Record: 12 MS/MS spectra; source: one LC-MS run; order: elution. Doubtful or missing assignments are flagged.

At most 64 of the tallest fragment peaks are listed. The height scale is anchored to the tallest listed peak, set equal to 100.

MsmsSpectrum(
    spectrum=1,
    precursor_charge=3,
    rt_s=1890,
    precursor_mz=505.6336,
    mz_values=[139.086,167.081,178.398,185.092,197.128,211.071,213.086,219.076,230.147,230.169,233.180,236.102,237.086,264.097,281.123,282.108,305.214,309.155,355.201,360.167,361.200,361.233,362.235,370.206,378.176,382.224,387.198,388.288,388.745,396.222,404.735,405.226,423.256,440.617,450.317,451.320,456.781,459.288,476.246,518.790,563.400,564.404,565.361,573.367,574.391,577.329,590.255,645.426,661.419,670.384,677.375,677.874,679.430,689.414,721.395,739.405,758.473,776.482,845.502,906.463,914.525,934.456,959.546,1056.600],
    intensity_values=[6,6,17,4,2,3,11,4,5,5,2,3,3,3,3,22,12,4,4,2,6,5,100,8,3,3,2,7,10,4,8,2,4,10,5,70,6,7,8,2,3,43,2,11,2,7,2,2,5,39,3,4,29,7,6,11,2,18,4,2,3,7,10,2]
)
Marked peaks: 139.09 [int. S(-18.01)P-CO], 167.08 [int. S(-18.01)P], 185.09 [int. PD-CO], 213.09 [int. PD], 264.10 [int. S(-18.01)PD-H2O], 281.12 [int. PNS(-18.01)], 282.11 [int. S(-18.01)PD], 305.21 [intact tag], 309.16 [int. PPN], 362.24 [b1], 378.18 [int. PPNS(-18.01)], 388.75 [y4^2], 423.26 [y5^2], 451.32 [y1], 459.29 [b2], 564.40 [y2], 577.33 [y8^2], 590.26 [int. PPNS(-18.01)PD], 661.42 [y3-H2O], 670.38 [b4], 679.43 [y3], 721.40 [b5-H2O], 739.41 [b5], 758.47 [y4-H2O], 776.48 [y4], 845.50 [y5], 934.46 [b7-NH3], 959.55 [y6], 1056.60 [y7]
Candidates:
1) (+304.21)-GPPNS(-18.01)PDLK(+304.21) (fairly confident, 90%)

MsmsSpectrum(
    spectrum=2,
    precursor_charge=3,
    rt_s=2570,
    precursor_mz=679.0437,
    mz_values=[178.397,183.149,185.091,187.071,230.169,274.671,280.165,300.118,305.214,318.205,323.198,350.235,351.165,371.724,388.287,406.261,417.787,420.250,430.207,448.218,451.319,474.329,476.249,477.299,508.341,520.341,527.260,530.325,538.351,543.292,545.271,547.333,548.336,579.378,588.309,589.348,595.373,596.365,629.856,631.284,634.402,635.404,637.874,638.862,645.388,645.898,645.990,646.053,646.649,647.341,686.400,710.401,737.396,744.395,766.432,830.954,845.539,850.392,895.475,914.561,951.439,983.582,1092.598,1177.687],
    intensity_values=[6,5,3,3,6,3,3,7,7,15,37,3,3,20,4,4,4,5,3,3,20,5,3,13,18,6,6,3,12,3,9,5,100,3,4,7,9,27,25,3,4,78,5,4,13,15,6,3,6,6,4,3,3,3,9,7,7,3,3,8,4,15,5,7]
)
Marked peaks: 185.09 [int. PS], 305.21 [intact tag], 318.21 [y3^2], 406.26 [b1], 451.32 [y1], 476.25 [int. PPPPS], 477.30 [b2], 520.34 [a3], 530.33 [b3-H2O], 538.35 [y2], 548.34 [b3], 635.40 [y3], 645.39 [b4], 647.34 [y9^2], 744.40 [y11^2], 845.54 [y5], 914.56 [y6-H3PO4], 1092.60 [b9-H3PO4]
Candidates:
1) (+304.21)-TAAPPPPSS(+79.97)PLPSK(+304.21) (fairly confident, 90%)
2) (+304.21)-TAAPPPPS(+79.97)SPLPSK(+304.21) (doubtful, 5%)

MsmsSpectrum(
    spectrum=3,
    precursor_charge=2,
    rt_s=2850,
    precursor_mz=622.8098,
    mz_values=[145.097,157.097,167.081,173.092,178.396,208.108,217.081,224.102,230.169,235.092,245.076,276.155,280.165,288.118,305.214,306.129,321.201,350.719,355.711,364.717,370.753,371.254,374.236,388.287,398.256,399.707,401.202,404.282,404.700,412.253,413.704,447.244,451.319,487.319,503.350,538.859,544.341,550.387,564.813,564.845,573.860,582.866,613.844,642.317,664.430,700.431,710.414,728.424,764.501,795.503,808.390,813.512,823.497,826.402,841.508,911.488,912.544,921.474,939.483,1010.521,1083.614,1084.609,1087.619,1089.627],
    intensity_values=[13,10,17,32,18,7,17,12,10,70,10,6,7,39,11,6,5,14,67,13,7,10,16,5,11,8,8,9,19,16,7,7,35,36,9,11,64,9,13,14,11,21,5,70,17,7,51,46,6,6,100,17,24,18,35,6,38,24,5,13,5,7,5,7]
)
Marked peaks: 145.10 [int. AT-CO], 173.09 [int. AT], 217.08 [y2-H2O], 235.09 [y2], 288.12 [y3-H2O], 305.21 [intact tag], 306.13 [y3], 401.20 [y4-H2O], 487.32 [b2-H3PO4], 544.34 [b3-H3PO4], 642.32 [b3], 728.42 [b5-H3PO4], 808.39 [b5-H2O], 826.40 [b5], 841.51 [b6-H3PO4], 911.49 [a6], 912.54 [b7-H3PO4], 921.47 [b6-H2O], 939.48 [b6], 1010.52 [b7]
Candidates:
1) (+304.21)-S(+79.97)LGPSLATD (confident, 99%)

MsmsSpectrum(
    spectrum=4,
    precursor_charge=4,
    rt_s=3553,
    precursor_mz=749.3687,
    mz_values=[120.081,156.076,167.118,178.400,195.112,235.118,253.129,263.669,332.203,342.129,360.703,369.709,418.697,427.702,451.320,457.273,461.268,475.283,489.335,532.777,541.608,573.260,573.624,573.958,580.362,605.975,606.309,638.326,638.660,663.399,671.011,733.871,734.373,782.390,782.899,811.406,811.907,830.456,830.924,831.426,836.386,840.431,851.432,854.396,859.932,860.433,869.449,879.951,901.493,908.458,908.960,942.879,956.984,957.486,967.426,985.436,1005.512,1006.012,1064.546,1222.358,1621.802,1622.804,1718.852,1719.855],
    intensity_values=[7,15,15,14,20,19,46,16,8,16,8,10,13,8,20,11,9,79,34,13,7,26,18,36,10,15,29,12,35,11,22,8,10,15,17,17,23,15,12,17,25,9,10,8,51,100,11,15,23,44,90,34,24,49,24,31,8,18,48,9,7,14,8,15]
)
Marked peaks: 120.08 [imm. F], 156.08 [y1], 235.12 [y2-H2O], 253.13 [y2], 475.28 [b2-H3PO4], 573.26 [b2], 573.62 [y17^3], 573.96 [y17^3 M+1], 605.98 [y18^3], 606.31 [y18^3 M+1], 638.33 [y19^3], 811.41 [y16^2], 811.91 [y16^2 M+1], 836.39 [b5-H2O], 854.40 [b5], 859.93 [y17^2], 860.43 [y17^2 M+1], 908.46 [y18^2], 908.96 [y18^2 M+1], 956.98 [y19^2], 957.49 [y19^2 M+1], 967.43 [b6-H2O], 985.44 [b6], 1005.51 [y20^2], 1621.80 [y16], 1622.80 [y16 M+1], 1718.85 [y17], 1719.86 [y17 M+1]
Candidates:
1) (+304.21)-ST(+79.97)PPSMPPPPPAASQGATRPPSFTPH (tentative, 50%)
2) (+304.21)-S(+79.97)TPPSMPPPPPAASQGATRPPSFTPH (tentative, 40%)

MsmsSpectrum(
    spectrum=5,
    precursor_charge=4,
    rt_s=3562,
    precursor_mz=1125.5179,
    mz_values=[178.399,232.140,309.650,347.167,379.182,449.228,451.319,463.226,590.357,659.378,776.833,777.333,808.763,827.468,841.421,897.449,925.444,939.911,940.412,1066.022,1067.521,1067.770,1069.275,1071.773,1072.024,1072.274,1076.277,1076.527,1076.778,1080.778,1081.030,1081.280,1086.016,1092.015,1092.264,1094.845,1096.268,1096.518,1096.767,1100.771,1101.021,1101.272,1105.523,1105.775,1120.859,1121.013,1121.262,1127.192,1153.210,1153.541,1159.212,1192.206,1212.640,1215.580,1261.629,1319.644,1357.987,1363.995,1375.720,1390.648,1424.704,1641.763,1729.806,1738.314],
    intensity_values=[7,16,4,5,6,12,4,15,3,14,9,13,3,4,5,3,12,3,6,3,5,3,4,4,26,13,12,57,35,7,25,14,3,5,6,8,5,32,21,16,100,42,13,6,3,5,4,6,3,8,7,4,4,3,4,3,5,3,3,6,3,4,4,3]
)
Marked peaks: 232.14 [y2], 309.65 [y5^2], 347.17 [y3], 379.18 [b3^2], 463.23 [b5^2], 590.36 [b2], 659.38 [b3-H3PO4], 776.83 [y15^2], 777.33 [y15^2 M+1], 827.47 [b5-H3PO4], 897.45 [a5], 925.44 [b5], 939.91 [y19-H3PO4^2], 940.41 [y19-H3PO4^2 M+1], 1105.52 [b30^3]
Candidates:
1) (+304.21)-ERS(+79.97)PAPPPPAVFPAARPEPGDGLSS(+79.97)PAGGSYETGDRDDGR via the M+2 peak (leaning, 75%)
2) (+304.21)-ERS(+79.97)PAPPPPAVFPAARPEPGDGLS(+79.97)SPAGGSYETGDRDDGR via the M+2 peak (doubtful, 10%)
3) none of these (doubtful, 15%)

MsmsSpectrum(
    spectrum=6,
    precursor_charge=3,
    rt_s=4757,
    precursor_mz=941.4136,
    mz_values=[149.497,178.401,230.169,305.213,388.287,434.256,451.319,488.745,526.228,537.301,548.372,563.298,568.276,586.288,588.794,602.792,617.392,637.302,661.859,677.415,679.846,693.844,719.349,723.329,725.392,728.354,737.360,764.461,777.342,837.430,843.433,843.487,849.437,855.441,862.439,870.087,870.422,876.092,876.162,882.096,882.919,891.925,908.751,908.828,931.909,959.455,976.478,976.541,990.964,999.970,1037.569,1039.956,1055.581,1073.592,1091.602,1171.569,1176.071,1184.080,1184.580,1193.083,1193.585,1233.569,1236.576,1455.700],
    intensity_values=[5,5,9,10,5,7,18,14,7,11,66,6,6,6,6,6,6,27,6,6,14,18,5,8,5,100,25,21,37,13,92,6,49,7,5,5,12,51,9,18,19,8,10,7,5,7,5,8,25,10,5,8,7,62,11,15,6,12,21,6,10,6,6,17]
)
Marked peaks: 305.21 [intact tag], 434.26 [b1], 451.32 [y1], 488.75 [b5^2], 537.30 [y7-H3PO4^2], 548.37 [y2], 563.30 [b2], 586.29 [y7^2], 602.79 [b7^2], 617.39 [y3-H3PO4], 637.30 [b8-H3PO4^2], 693.84 [b9-H3PO4^2], 723.33 [b3], 764.46 [y4-H3PO4], 777.34 [b10-H3PO4^2], 862.44 [y4], 908.75 [p-H3PO4^3], 931.91 [b13-H3PO4^2], 959.46 [b5-NH3], 976.48 [b5], 976.54 [y6-H3PO4], 1073.59 [y7-H3PO4], 1171.57 [y7]
Candidates:
1) (+304.21)-EEC(+57.02)PRPMS(+79.97)IS(+79.97)PPDFS(+79.97)PK(+304.21) (confident, 99%)

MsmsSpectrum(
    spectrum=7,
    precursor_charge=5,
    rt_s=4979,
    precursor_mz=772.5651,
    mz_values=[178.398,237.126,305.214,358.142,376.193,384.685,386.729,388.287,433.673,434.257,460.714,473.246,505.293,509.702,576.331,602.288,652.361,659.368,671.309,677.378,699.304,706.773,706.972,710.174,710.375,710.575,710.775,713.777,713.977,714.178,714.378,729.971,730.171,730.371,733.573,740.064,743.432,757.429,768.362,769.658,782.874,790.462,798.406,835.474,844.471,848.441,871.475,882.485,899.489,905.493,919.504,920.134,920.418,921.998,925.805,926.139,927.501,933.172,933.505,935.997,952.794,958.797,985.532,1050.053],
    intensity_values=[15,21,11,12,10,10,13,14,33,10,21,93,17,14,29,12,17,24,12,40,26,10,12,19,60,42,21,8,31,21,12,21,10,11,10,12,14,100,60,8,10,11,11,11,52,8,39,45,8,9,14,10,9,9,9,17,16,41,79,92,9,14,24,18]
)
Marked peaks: 237.13 [y5^2], 305.21 [intact tag], 358.14 [int. PME], 376.19 [y4], 384.69 [y8-H3PO4^2], 433.67 [y8^2], 434.26 [b1], 473.25 [y5], 505.29 [b2], 576.33 [b3], 602.29 [y6], 652.36 [b9^2], 659.37 [b4-H2O], 671.31 [y7-H3PO4], 677.38 [b4], 757.43 [b11^2], 768.36 [y8-H3PO4], 790.46 [b5], 844.47 [b17^3], 871.48 [b13^2], 882.49 [b18^3], 919.50 [b6], 936.00 [b14^2], 985.53 [b15^2], 1050.05 [b16^2]
Candidates:
1) (+304.21)-EAATLEVERPLPMEVEK(+304.21)NS(+79.97)T(+79.97)PS(+79.97)EPGSGR (fairly confident, 95%)

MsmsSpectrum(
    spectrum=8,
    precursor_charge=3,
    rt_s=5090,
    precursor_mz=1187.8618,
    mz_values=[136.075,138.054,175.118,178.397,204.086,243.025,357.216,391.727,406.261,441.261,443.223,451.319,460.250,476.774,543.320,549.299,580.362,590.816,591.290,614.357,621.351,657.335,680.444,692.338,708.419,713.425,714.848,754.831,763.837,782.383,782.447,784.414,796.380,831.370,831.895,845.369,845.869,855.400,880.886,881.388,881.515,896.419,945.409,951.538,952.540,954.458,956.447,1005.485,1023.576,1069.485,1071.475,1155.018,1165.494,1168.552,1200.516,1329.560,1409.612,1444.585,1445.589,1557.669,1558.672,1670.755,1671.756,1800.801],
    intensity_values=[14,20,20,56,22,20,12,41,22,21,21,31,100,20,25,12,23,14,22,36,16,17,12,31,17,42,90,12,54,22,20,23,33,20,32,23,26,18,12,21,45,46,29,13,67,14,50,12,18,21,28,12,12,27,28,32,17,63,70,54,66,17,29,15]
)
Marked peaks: 136.08 [imm. Y], 175.12 [y1], 357.22 [b4^2], 391.73 [b5-H3PO4^2], 406.26 [b1], 441.26 [b6-H3PO4^2], 443.22 [y4-NH3], 460.25 [y4], 543.32 [b2], 549.30 [b8-H3PO4^2], 591.29 [y5], 614.36 [b3], 657.34 [b10-H3PO4^2], 692.34 [y6], 713.43 [b4], 714.85 [b11-H3PO4^2], 754.83 [b11-H2O^2], 763.84 [b11^2], 782.45 [b5-H3PO4], 796.38 [b12-H3PO4^2], 831.90 [b13-H3PO4^2], 845.37 [b12^2], 845.87 [b12^2 M+1], 855.40 [y7], 880.89 [b13^2], 881.39 [b13^2 M+1], 881.52 [b6-H3PO4], 896.42 [b14-H3PO4^2], 945.41 [b14^2], 956.45 [y8], 1071.48 [y9], 1200.52 [y10], 1329.56 [y11], 1444.59 [y12], 1445.59 [y12 M+1], 1557.67 [y13], 1558.67 [y13 M+1], 1670.76 [y14], 1671.76 [y14 M+1]
Candidates:
1) (+304.21)-THAVS(+79.97)VSETDDYAEIIDEEDTYTMPSTR via the M+2 peak (confident, 99%)

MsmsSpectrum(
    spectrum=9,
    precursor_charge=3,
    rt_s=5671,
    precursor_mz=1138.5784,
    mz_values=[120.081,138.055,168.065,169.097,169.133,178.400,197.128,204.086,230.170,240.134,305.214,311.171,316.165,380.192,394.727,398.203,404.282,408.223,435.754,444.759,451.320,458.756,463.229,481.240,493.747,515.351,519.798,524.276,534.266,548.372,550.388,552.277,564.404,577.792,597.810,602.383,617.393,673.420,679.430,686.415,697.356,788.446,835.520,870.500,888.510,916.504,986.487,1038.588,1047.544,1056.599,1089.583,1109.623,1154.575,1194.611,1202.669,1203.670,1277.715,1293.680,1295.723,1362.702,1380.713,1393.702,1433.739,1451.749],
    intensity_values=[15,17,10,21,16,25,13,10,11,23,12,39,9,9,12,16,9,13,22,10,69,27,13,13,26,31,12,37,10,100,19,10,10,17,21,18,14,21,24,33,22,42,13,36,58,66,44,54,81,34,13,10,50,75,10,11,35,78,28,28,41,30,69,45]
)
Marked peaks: 120.08 [imm. F], 169.10 [int. AP], 169.13 [int. PV-CO], 197.13 [int. PV], 240.13 [int. APA], 305.21 [intact tag], 311.17 [int. PVN], 398.20 [int. PVNS], 408.22 [int. PAAPA], 444.76 [y6-H3PO4^2], 451.32 [y1], 493.75 [y6^2], 515.35 [b2], 548.37 [y2], 577.79 [y8^2], 602.38 [b3], 617.39 [y3-H3PO4], 673.42 [b4], 697.36 [y11^2], 788.45 [b5], 888.51 [y6-H3PO4], 916.50 [b6], 986.49 [y6], 1047.54 [b7], 1056.60 [y8-H3PO4], 1154.58 [y8], 1194.61 [b8], 1293.68 [b9], 1295.72 [y11-H3PO4], 1362.70 [b10-H2O], 1380.71 [b10], 1393.70 [y11], 1433.74 [b11-H2O], 1451.75 [b11]
Candidates:
1) (+304.21)-PISADQMFVSAPVNSTAPAAPAPSSS(+79.97)PK(+304.21) (fairly confident, 95%)

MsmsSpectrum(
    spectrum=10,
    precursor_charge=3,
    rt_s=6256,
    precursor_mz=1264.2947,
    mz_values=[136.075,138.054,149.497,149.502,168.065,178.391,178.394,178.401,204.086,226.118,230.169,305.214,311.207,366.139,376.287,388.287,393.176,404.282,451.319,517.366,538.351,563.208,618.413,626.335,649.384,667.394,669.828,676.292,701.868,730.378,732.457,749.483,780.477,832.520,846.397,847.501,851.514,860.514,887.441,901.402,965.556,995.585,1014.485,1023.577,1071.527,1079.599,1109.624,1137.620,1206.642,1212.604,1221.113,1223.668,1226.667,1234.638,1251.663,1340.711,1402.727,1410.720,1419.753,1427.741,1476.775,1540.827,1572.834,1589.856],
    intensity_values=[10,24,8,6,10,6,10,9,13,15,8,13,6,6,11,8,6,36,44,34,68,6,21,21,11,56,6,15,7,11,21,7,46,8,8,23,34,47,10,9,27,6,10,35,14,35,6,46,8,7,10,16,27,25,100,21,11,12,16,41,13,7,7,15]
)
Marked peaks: 136.08 [imm. Y], 226.12 [int. PAG], 305.21 [intact tag], 376.29 [a1], 404.28 [b1], 451.32 [y1], 517.37 [b2], 538.35 [y2], 618.41 [b3], 649.38 [y3-H2O], 667.39 [y3], 732.46 [b4], 780.48 [y4], 832.52 [a5], 851.51 [y5], 860.51 [b5], 965.56 [y6], 995.59 [a6], 1023.58 [b6], 1079.60 [y7], 1109.62 [a7], 1137.62 [b7], 1221.11 [y20-H3PO4^2], 1223.67 [a8], 1226.67 [y8], 1234.64 [b8-NH3], 1251.66 [b8], 1340.71 [y9], 1402.73 [b10-NH3], 1410.72 [y10-NH3], 1419.75 [b10], 1427.74 [y10], 1476.78 [b11], 1540.83 [y11], 1572.83 [b12-NH3], 1589.86 [b12]
Candidates:
1) (+304.21)-VITNQYNNPAGLYS(+79.97)SENISNFNNALESK(+304.21) via the M+1 peak (tentative, 50%)
2) (+304.21)-VITNQYNNPAGLYSS(+79.97)ENISNFNNALESK(+304.21) via the M+1 peak (tentative, 45%)

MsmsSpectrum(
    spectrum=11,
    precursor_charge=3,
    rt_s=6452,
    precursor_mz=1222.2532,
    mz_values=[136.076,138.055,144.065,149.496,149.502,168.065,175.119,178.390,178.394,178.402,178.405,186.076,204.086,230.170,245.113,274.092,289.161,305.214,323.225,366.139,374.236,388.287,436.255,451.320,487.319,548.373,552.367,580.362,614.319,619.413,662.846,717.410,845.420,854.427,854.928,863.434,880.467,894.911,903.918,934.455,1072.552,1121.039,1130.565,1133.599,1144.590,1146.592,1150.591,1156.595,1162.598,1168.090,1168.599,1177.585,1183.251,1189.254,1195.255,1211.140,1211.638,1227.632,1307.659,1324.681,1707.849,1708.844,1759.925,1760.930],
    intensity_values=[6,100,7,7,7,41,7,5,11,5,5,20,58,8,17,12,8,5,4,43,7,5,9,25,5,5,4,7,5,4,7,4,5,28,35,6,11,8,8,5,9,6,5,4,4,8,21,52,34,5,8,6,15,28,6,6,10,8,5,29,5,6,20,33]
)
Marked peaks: 175.12 [y1], 289.16 [y2], 305.21 [intact tag], 487.32 [b2-H3PO4], 614.32 [y11^2], 662.85 [y12^2], 717.41 [b4-H3PO4], 880.47 [y16^2], 934.46 [y8], 1121.04 [b17-H3PO4^2], 1133.60 [b8-H3PO4], 1227.63 [y11], 1307.66 [y12-NH3], 1324.68 [y12], 1759.93 [y16], 1760.93 [y16 M+1]
Candidates:
1) (+304.21)-S(+79.97)LTEISTDFDRSS(+79.97)PPLQPPPVNSLTTENR via the M+2 peak (leaning, 70%)
2) (+304.21)-S(+79.97)LTEISTDFDRS(+79.97)SPPLQPPPVNSLTTENR via the M+2 peak (doubtful, 10%)
3) none of these (doubtful, 20%)

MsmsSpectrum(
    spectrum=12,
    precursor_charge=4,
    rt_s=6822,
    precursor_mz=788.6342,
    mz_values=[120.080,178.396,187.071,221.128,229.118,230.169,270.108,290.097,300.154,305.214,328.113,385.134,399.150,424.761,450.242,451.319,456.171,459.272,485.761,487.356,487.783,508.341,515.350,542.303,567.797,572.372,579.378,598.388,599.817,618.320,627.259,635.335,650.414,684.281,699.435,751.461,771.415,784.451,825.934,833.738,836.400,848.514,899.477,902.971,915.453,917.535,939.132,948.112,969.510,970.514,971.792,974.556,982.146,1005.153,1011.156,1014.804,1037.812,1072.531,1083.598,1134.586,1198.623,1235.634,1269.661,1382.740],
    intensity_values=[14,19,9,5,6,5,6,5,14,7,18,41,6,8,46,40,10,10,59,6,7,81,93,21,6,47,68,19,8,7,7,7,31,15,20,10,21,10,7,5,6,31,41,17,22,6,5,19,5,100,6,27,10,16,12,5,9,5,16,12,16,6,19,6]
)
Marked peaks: 120.08 [imm. F], 187.07 [int. DA], 229.12 [int. ID], 270.11 [int. GPD], 290.10 [int. SSD], 300.15 [int. DAI], 305.21 [intact tag], 328.11 [int. PDD], 385.13 [int. GPDD], 399.15 [int. PDDA], 424.76 [y6^2], 451.32 [y1], 459.27 [y7-H3PO4^2], 487.36 [a2], 487.78 [y8-H3PO4^2], 508.34 [y2], 515.35 [b2], 567.80 [y9-H3PO4^2], 572.37 [b3], 579.38 [y3], 618.32 [y10-H3PO4^2], 627.26 [int. PDDAID], 650.41 [y4], 751.46 [y5], 784.45 [b5], 836.40 [y14-H3PO4^2], 848.51 [y6], 899.48 [b6], 917.54 [y7-H3PO4], 970.51 [b7], 974.56 [y8-H3PO4], 1072.53 [y8], 1083.60 [b8], 1134.59 [y9-H3PO4], 1198.62 [b9], 1235.63 [y10-H3PO4], 1269.66 [b10], 1382.74 [b11]
Candidates:
1) (+304.21)-PIGPDDAIDALSSDFTC(+57.02)GS(+79.97)PTAAGK(+304.21) (confident, 99%)

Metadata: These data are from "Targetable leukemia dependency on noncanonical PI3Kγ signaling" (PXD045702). Sample source (organism): Homo sapiens. Recorded for this sample: extract: phosphopeptide enrichment (Fe-NTA). Protease used: trypsin. Spectra were recorded on Orbitrap Fusion Lumos using HCD fragmentation.